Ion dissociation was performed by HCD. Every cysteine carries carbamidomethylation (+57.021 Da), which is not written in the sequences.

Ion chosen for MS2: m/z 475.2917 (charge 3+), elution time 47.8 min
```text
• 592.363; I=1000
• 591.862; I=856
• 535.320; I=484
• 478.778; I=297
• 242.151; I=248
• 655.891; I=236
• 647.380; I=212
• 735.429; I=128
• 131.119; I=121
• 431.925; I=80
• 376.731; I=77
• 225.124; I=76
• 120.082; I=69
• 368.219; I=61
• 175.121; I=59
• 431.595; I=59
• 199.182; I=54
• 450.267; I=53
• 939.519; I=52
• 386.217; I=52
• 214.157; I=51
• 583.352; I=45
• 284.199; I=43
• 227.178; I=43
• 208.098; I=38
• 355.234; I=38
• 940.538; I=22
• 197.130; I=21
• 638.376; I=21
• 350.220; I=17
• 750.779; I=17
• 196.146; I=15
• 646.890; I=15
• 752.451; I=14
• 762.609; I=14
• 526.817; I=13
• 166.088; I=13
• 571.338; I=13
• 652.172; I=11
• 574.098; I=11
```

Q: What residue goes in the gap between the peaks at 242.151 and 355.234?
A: The residue mass of leucine or isoleucine (L/I) is 113.084, which matches the gap of 113.083.

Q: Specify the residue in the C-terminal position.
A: The residue is arginine (R).

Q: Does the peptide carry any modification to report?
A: No.

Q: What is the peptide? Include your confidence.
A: IQILGFPLRPNR [high, 99%]

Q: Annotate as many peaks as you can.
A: Imm-F at 120.08; y1 at 175.12; IL-CO internal at 199.18; a2 at 214.16; b2-NH3 at 225.12; IL internal at 227.18; b2 at 242.15; ILG internal at 284.20; b3 at 355.23; y6-NH3^2 at 368.22; y6^2 at 376.73; y3 at 386.22; y7^2 at 450.27; y8^2 at 478.78; y9^2 at 535.32; y10-NH3^2 at 583.35; y10^2 at 591.86; y10^2 M+1 at 592.36; y5-NH3 at 638.38; y11-NH3^2 at 647.38; y11^2 at 655.89; y6-NH3 at 735.43; y6 at 752.45; y8-NH3 at 939.52

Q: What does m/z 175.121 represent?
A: m/z 175.121 is identified as y1, representing the last residue (R), charge 1+.